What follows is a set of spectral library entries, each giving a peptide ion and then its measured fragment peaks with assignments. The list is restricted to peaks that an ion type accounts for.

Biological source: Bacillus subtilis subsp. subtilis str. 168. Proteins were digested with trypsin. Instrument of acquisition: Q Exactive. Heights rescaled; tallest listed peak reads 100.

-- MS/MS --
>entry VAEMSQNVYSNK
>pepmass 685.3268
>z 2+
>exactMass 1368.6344
peak,peak_mz,rel_int,label
1,102.055,14,immonium E
2,104.053,5,immonium M
3,129.102,48,y1-H2O
4,130.086,19,y1-NH3
5,136.075,7,immonium Y
6,143.118,86,a2
7,147.113,28,y1
8,171.113,100,b2
9,173.093,9,internal AE-CO
10,201.087,23,internal AE
11,216.099,9,internal SQ
12,261.155,13,y2
13,272.160,5,a3
14,300.155,48,b3
15,348.187,28,y3
16,511.251,35,y4
17,724.353,11,y6
18,939.454,36,y8
19,1070.481,20,y9
20,1199.525,13,y10
Posterior probability: 99%

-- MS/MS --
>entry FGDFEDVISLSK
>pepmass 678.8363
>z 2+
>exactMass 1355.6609
peak,peak_mz,rel_int,label
1,120.081,100,immonium F
2,129.103,7,y1-H2O
3,130.086,4,y1-NH3
4,147.113,10,y1
5,177.103,14,a2
6,201.124,2,internal IS
7,205.098,16,b2
8,234.145,10,y2
9,320.125,24,b3
10,347.230,6,y3
11,434.262,13,y4
12,547.344,6,y5
13,646.412,3,y6
14,761.438,9,y7
15,890.487,6,y8
16,1037.546,9,y9
17,1152.570,6,y10
18,1209.596,6,y11
Posterior probability: 99%